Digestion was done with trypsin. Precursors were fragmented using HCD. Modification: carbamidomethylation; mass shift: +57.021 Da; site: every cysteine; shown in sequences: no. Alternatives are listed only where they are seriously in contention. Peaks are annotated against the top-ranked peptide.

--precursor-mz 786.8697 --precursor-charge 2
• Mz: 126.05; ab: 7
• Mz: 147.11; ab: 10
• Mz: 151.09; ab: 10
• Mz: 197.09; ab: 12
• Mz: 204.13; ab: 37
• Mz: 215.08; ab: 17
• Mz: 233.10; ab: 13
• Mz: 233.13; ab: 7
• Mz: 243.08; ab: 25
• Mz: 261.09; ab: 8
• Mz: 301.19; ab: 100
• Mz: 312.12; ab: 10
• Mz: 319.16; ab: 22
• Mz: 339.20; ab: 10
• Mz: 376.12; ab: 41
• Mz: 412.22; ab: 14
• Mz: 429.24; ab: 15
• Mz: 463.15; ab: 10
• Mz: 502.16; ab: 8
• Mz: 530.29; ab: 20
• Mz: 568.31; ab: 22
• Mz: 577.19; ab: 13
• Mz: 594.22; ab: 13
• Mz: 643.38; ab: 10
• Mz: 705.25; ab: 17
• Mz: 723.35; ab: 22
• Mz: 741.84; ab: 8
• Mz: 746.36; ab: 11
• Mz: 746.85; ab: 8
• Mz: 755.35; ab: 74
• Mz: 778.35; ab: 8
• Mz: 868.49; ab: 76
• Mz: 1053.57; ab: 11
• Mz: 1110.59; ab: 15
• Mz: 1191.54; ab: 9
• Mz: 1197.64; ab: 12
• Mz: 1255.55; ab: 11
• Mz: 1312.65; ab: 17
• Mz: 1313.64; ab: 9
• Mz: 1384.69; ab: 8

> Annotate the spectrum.
y3	301.19
y8	868.49
b3	376.12
y2	204.13
b2-H2O	243.08
int. PQLTQ	568.31
y5	530.29
b7	705.25
y13	1312.65
y11	1110.59
y4	429.24
y4-NH3	412.22
b6	577.19
a2	233.10
y12	1197.64
b2-CH4SO	197.09
b12-NH3	1255.55
y10	1053.57
y6	643.38
b4	463.15
b3-CH4SO	312.12
int. PQL	339.20
y1	147.11
b5-H2O	502.16
b2	261.09
p-NH3 2+	778.35

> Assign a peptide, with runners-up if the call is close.
  [Acetyl]-M[Oxidation]ADSGGQPQLTQPGK - firm

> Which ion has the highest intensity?
Assignment for m/z 301.19: y3, i.e. the last 3 residues (PGK), charge 1+.

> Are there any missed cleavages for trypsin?
No missed sites.

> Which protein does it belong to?
Protein NDRG2 (NDRG2, Q9UN36), residues 288 to 302.

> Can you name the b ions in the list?
b2, b3, b4, b6 and b7.